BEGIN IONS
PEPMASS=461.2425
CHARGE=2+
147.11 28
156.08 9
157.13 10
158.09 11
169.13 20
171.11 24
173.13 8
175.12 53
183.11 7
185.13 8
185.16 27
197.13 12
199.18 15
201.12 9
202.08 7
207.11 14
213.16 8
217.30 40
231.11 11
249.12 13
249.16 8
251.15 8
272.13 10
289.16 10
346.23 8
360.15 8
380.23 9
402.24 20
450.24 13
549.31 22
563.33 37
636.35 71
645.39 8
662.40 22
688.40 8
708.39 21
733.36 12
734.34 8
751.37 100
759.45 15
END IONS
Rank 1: GLDSFLNR [99%]
Modified residues: none
Formula: C40H64N12O13
Theoretical neutral mass: 920.4716 Da
Error: -1.2 ppm
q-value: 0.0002
Protein match: Serine/threonine-protein phosphatase 1 regulatory subunit 10 (PPP1R10, Q96QC0)
Measured neutral mass: 920.470 Da
Stretches of unproven order: G1-L2
Assigned peaks: 158.09 y1-NH3+ | 171.11 b2+ | 175.12 y1+ | 272.13 y2-NH3+ | 289.16 y2+ | 402.24 y3+ | 549.31 y4+ | 636.35 y5+ | 733.36 y6-H2O+ | 734.34 y6-NH3+ | 751.37 y6+

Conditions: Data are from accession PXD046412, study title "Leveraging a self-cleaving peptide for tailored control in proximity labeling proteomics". Taxon: Homo sapiens. Recorded for this sample: material: cells; extract: streptavidin pull-down of biotinylated proteins. Enzyme: trypsin. Instrument used: Q Exactive HF. Fragment m/z values are singly charged equivalents where a charge could be assigned, and as recorded otherwise.